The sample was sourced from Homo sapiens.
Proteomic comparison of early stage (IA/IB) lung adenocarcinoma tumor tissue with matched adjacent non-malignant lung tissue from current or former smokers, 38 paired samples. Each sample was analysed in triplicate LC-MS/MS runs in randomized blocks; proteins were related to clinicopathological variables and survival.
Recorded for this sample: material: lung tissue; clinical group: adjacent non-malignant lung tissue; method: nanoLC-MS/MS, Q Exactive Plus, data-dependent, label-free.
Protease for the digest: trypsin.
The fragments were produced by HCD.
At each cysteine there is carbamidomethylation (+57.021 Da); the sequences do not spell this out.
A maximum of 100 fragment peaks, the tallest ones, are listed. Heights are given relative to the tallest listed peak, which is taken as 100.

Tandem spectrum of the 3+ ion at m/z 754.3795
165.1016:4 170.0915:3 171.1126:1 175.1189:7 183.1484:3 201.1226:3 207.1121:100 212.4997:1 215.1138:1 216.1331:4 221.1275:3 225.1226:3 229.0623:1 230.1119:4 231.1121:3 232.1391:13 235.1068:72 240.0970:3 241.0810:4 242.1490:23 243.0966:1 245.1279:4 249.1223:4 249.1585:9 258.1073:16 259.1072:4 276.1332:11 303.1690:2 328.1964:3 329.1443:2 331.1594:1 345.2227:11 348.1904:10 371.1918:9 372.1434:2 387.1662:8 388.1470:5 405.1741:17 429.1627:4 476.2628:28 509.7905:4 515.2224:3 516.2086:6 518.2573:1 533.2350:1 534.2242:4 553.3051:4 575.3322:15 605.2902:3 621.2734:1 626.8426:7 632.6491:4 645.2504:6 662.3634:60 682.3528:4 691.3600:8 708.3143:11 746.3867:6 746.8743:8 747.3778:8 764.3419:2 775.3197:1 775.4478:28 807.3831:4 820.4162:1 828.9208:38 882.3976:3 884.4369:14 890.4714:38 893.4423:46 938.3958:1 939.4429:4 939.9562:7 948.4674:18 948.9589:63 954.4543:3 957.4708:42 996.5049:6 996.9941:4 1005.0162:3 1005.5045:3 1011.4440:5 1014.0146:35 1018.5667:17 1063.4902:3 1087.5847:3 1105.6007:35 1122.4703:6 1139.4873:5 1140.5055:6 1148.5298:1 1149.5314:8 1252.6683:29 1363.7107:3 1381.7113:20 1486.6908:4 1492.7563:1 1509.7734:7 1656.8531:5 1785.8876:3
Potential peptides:
1. AYIQEFQEFSKN[Deamidated]ISVMLGR (0.99)
Modified residues: deamidation on N12 | Molecular formula: C102H157N25O31S | Matched intensity: 85% | Cleavages seen: 16 of 18 | Precursor neutral mass: 2260.117 Da | Order not shown by the fragments: A1-Y2, Q4-E5
Annotated peaks:
171.1126,int. LG
175.1189,y1
201.1226,int. IS
207.1121,a2
215.1138,y2-17
216.1331,int. SK
230.1119,int. QE-28
232.1391,y2
235.1068,b2
240.0970,int. QE-18
242.1490,int. IQ
258.1073,int. QE
276.1332,int. FQ
328.1964,y3-17
331.1594,int. SKN[Deamidated]
345.2227,y3
348.1904,b3
371.1918,int. IQE
387.1662,int. QEF-18
405.1741,int. QEF
476.2628,y4
509.7905,y9^2
518.2573,int. IQEF
533.2350,int. QEFQ
553.3051,y10^2
575.3322,y5
605.2902,b5
626.8426,y11^2
662.3634,y6
682.3528,y12-18^2
691.3600,y12^2
746.3867,y13-18^2
746.8743,y13-17^2
747.3778,y13-17^2+i
775.4478,y7
820.4162,y14-17^2
828.9208,y14^2
884.4369,b15-18^2
890.4714,y8
893.4423,b15^2
948.4674,y16-18^2
948.9589,y16-17^2
957.4708,y16^2
1005.0162,y17-18^2
1005.5045,y17-17^2
1014.0146,y17^2
1018.5667,y9
1087.5847,y10-18
1105.6007,y10
1139.4873,b9-17
1252.6683,y11
1363.7107,y12-18
1381.7113,y12
1486.6908,b12
1492.7563,y13-17
1509.7734,y13
1656.8531,y14
1785.8876,b15